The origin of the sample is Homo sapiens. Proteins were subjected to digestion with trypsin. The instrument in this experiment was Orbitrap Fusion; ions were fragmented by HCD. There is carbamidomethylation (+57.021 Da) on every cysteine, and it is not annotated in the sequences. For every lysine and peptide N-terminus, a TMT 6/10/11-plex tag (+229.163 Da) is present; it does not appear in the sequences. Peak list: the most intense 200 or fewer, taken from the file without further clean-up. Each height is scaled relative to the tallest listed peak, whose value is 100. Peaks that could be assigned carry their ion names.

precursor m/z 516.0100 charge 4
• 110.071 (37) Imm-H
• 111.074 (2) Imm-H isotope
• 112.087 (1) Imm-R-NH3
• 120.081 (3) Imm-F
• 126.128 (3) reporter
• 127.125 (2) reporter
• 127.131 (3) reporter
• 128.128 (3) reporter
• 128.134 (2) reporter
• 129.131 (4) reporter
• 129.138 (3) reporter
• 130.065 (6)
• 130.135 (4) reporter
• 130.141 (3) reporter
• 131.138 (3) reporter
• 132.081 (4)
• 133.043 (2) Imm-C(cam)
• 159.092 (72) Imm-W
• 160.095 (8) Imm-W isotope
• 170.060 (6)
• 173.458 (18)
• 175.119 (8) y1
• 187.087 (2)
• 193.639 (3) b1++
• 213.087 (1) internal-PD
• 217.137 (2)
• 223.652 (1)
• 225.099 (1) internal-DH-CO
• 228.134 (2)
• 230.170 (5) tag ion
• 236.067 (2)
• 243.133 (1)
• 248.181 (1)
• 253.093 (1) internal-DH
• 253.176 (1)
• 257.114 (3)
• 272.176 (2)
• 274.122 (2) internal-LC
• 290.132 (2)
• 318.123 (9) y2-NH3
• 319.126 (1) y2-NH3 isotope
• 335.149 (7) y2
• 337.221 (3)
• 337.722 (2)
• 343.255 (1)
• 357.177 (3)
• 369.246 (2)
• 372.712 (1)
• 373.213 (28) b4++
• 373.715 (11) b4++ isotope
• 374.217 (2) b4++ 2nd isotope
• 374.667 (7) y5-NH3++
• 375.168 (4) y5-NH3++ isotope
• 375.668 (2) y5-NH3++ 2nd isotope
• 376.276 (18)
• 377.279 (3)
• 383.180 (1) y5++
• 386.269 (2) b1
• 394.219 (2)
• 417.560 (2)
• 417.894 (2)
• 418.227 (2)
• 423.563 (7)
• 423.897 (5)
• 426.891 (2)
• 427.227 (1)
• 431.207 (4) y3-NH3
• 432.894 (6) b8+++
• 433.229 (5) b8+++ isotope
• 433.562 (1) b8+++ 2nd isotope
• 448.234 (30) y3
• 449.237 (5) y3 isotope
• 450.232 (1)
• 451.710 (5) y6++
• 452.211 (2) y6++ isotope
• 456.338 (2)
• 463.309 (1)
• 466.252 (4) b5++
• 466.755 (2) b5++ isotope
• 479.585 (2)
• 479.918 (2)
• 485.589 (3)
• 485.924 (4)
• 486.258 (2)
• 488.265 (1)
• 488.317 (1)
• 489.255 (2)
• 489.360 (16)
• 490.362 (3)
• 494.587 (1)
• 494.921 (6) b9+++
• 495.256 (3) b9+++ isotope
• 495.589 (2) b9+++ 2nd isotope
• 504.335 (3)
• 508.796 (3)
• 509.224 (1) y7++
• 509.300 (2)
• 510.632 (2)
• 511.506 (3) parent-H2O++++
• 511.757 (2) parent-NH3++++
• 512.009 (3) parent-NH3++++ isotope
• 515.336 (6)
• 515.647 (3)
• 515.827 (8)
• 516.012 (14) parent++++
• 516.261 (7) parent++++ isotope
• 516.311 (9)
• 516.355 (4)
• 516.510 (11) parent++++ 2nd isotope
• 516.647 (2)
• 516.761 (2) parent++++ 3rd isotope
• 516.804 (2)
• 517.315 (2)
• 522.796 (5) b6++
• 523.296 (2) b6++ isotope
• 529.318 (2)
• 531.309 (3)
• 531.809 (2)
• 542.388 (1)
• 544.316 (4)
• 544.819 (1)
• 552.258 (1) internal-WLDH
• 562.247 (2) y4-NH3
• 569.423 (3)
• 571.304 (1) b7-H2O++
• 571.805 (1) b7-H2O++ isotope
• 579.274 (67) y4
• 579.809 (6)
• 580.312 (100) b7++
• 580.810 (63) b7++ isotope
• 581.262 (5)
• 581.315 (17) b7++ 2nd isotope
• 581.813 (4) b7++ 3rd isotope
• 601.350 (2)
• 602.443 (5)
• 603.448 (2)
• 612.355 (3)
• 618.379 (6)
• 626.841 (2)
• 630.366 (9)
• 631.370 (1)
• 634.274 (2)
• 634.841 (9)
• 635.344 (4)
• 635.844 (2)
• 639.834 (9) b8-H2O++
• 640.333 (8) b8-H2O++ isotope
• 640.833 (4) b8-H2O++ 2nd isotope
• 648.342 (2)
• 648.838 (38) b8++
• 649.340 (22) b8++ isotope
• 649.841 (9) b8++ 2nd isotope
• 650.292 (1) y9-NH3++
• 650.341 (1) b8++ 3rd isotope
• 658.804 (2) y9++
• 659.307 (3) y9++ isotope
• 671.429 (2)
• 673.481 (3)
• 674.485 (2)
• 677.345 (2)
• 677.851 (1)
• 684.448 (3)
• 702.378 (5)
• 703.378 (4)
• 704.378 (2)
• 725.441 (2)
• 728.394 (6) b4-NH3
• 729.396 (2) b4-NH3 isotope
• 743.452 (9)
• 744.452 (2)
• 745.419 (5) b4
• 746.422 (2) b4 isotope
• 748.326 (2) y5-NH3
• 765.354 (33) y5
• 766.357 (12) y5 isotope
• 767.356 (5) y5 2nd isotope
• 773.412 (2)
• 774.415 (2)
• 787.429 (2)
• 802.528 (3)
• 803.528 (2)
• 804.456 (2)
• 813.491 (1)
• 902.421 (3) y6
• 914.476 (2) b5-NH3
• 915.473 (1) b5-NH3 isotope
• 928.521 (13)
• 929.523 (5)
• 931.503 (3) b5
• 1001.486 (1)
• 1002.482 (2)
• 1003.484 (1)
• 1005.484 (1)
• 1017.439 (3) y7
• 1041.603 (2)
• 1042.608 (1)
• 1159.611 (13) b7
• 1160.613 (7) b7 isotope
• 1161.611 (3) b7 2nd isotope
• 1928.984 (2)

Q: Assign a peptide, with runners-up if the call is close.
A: RFPDWLDHWMLCR, very high

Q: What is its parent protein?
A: Metalloreductase STEAP4 (STEAP4, Q687X5), residues 278 to 290.